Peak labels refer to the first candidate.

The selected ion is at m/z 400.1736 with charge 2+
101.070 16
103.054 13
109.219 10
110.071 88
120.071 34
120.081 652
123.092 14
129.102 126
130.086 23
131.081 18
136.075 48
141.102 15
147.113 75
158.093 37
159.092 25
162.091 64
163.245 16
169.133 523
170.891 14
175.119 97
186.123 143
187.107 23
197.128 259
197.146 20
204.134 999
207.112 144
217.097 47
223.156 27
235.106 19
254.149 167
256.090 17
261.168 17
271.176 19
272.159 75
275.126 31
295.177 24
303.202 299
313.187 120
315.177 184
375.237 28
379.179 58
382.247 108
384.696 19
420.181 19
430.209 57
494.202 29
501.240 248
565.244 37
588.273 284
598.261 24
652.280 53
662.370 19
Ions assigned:
* 175.12 = y1
* 379.18 = y3
* 494.20 = y4
* 565.24 = y5
* 652.28 = y6
* 235.11 = b2
* 158.09 = y1-NH3
* 315.18 = y3-CH4SO
* 430.21 = y4-CH4SO
* 501.24 = y5-CH4SO
* 588.27 = y6-CH4SO
* 217.10 = b2-H2O
* 207.11 = a2
* 120.08 = immonium F
ID: FSADGM(+15.99)R 99%
Modified residues: oxidation on M6
Chemical formula: C32H50N10O12S
Intensity explained: 35%
Bond coverage: 5 of 6
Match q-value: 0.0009
Stretches of unproven order: G5-M6

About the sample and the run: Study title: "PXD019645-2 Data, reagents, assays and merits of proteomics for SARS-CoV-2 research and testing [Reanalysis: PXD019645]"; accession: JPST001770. Digest: trypsin. Instrument = Orbitrap Fusion Lumos.